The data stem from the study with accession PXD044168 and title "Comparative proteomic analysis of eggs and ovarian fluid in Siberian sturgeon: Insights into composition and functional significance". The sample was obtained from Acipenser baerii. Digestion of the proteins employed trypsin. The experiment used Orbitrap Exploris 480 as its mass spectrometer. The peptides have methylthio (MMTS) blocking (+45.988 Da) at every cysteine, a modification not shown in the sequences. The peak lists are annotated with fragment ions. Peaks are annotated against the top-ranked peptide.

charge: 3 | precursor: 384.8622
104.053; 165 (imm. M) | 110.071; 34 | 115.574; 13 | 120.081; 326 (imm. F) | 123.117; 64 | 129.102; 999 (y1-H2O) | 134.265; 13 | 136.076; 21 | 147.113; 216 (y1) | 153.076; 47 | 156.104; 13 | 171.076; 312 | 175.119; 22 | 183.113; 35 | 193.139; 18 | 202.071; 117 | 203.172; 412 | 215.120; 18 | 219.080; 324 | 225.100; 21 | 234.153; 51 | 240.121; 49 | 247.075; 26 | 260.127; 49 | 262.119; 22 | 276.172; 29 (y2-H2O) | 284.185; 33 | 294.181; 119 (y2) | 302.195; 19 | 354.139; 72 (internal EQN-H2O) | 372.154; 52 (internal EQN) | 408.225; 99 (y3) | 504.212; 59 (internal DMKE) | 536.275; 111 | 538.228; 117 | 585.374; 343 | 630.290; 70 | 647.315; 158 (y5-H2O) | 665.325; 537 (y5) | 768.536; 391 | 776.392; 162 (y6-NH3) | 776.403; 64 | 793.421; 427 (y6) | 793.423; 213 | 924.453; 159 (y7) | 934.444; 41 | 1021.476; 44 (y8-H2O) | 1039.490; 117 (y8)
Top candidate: IDMKEQNFK (confidence 99%)
Chemical formula: C50H81N13O16S
Bond coverage: 7 of 8
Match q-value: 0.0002
Order taken from the database: E5-Q6